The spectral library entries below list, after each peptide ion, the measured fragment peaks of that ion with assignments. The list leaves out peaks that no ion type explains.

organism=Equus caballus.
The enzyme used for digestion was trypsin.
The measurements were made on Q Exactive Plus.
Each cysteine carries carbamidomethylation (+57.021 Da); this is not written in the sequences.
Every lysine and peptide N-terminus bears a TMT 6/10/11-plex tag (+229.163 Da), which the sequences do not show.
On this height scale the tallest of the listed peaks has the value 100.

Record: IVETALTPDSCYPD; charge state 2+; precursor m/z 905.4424
    [133.043,4%] C(cam) immonium
    [136.075,26%] Y immonium
    [213.086,20%] y2-H2O+
    [230.170,13%] whole tag
    [231.097,100%] y2+
    [233.128,2%] internal YP-CO
    [248.069,3%] internal SC
    [261.122,2%] internal YP
    [282.108,7%] internal PDS-H2O
    [300.118,12%] internal PDS
    [314.134,2%] internal TPD
    [315.259,7%] a1+
    [343.253,16%] b1+
    [394.160,7%] y3+
    [442.322,11%] b2+
    [460.148,5%] internal PDSC
    [543.368,2%] a3+
    [571.364,15%] b3+
    [623.212,2%] y5-H2O+
    [644.417,2%] a4+
    [654.402,3%] b4-H2O+
    [672.411,20%] b4+
    [715.455,4%] a5+
    [725.437,6%] b5-H2O+
    [743.448,40%] b5+
    [828.538,3%] a6+
    [856.532,38%] b6+
    [929.582,4%] a7+
    [939.568,8%] b7-H2O+
    [957.579,46%] b7+
    [1169.663,3%] b9+
    [1388.717,2%] a11+
    [1416.721,3%] b11+
Probability: 99%